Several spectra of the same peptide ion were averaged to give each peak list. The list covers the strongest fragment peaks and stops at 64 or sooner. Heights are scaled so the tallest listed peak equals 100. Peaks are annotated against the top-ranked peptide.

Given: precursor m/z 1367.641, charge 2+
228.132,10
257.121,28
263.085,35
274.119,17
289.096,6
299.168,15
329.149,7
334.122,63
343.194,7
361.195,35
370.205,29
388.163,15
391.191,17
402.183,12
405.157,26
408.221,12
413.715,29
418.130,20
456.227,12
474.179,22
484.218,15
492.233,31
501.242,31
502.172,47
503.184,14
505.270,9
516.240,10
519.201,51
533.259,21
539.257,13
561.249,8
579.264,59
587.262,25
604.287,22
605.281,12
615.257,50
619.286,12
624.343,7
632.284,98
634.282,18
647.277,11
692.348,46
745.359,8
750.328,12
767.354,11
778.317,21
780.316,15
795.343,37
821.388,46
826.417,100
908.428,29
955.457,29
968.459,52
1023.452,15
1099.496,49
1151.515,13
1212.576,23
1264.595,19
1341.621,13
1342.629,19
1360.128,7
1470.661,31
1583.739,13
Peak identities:
| m/z | ion |
|---|---|
| 361.195 | y2 |
| 492.233 | y3 |
| 579.264 | y4 |
| 692.348 | y5 |
| 821.388 | y6 |
| 968.459 | y7 |
| 1099.496 | y8 |
| 1212.576 | y9 |
| 1341.621 | y10 |
| 1470.661 | y11 |
| 1583.739 | y12 |
| 263.085 | b2 |
| 334.122 | b3 |
| 405.157 | b4 |
| 519.201 | b5 |
| 632.284 | b6 |
| 795.343 | b7 |
| 908.428 | b8 |
| 1023.452 | b9 |
| 1151.515 | b10 |
| 1264.595 | b11 |
| 561.249 | y4-H2O |
| 502.172 | b5-NH3 |
| 615.257 | b6-NH3 |
| 778.317 | b7-NH3 |
| 604.287 | a6 |
| 767.354 | a7 |
| 228.132 | int. NL |
| 257.121 | int. AAN |
| 274.119 | int. MAA |
| 299.168 | int. ANL |
| 370.205 | int. AANL |
| 388.163 | int. MAAN |
| 391.191 | int. NLY |
| 503.184 | b5-NH3 isotope |
| 605.281 | a6 isotope |
| 1342.629 | y10 isotope |
Match: MMAANLYIDQIEELMFELSMWR
Estimated confidence: near certain, 99%
Calculated mass: 2733.2675 Da
Intensity explained: 70%
Source protein: Phosphoenolpyruvate carboxylase 1 (PEP1, P04711)
Species: Zea mays

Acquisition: Source organism: Zea mays. Ions fragmented via CID.